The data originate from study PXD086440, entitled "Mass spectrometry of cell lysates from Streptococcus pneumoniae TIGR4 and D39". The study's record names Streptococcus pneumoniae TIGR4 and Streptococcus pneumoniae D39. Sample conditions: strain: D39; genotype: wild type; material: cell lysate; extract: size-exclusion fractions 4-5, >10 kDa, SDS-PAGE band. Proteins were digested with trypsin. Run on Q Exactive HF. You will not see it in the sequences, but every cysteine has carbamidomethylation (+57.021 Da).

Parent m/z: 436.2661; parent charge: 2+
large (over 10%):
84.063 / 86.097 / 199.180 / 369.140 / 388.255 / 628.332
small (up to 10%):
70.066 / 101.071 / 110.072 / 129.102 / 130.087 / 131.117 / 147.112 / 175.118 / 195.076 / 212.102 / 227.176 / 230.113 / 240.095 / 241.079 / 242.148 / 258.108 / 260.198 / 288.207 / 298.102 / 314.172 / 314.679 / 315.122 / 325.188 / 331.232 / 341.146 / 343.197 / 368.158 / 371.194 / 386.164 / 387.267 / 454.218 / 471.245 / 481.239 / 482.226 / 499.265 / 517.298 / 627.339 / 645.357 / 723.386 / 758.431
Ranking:
1) LLQEGALK, probability 80%
2) LLQEGAIK, probability 15%
Mass alone cannot separate the I and L versions.
Precursor neutral mass: 870.518 Da
Peak labels (first sequence):
86.097: imm(L/I)
101.071: imm(Q)
129.102: y1-H2O
130.087: y1-NH3
147.112: y1
199.180: a2
227.176: b2
230.113: internal QE-CO
242.148: internal LQ
258.108: internal QE
260.198: y2
314.172: y6-H2O++
331.232: y3
371.194: internal LQE
386.164: internal QEGA
388.255: y4
517.298: y5
627.339: y6-H2O
628.332: y6-NH3
645.357: y6
758.431: y7